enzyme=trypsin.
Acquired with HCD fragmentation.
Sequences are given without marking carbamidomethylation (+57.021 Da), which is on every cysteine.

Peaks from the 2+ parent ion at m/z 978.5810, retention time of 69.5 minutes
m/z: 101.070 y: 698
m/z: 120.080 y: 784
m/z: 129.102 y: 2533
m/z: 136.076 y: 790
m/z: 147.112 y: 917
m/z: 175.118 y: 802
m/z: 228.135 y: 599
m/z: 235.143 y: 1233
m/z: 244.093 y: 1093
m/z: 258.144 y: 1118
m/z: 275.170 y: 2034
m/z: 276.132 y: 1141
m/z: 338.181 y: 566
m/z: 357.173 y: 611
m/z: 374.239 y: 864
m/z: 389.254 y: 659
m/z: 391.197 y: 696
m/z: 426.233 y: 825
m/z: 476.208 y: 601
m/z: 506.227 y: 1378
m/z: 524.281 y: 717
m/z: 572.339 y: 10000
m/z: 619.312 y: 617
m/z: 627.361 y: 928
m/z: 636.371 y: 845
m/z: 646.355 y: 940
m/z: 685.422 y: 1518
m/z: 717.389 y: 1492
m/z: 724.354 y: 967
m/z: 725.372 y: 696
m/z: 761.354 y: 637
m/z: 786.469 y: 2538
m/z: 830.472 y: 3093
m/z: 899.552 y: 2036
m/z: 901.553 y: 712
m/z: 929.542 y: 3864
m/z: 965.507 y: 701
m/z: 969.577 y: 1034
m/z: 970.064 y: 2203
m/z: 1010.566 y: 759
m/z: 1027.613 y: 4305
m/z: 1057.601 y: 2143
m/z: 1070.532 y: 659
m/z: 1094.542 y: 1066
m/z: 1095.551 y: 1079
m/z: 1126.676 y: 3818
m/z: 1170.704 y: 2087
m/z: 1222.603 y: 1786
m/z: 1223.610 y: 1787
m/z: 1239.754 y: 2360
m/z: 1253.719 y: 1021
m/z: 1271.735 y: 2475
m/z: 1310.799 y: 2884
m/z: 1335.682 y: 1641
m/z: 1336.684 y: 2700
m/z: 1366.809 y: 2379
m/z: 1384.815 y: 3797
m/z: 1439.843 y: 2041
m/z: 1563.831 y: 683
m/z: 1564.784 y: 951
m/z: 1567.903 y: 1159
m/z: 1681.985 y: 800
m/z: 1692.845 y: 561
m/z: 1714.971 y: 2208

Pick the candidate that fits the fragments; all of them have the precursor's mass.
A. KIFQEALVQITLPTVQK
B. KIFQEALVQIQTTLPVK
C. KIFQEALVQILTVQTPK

Option A: KIFQEALVQITLPTVQK.

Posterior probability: 99%
Peaks accounted for: y5 at 572.339 | y9 at 1027.613 | b8 at 929.542 | y10 at 1126.676 | b12 at 1384.815 | b7 at 830.472 | y12 at 1310.799 | y7 at 786.469 | y1-H2O at 129.102 | b11 at 1271.735 | b12-H2O at 1366.809 | y11 at 1239.754 | y15 at 1714.971 | precursor-NH3++ at 970.064 | b9 at 1057.601 | y13 at 1439.843 | y8 at 899.552 | y2 at 275.170 | y6 at 685.422 | b6 at 717.389 | y14 at 1567.903 | internal-FQ at 276.132 | y2-NH3 at 258.144 | precursor-H2O++ at 969.577 | b11-H2O at 1253.719 | b5 at 646.355 | b11-H2O++ at 627.361 | y1 at 147.112 | y3 at 374.239 | b11++ at 636.371 | internal-PTVQ at 426.233 | b15 at 1681.985 | immonium F at 120.080 | a8 at 901.553 | immonium Q at 101.070 | b3 at 389.254 | internal-VQ at 228.135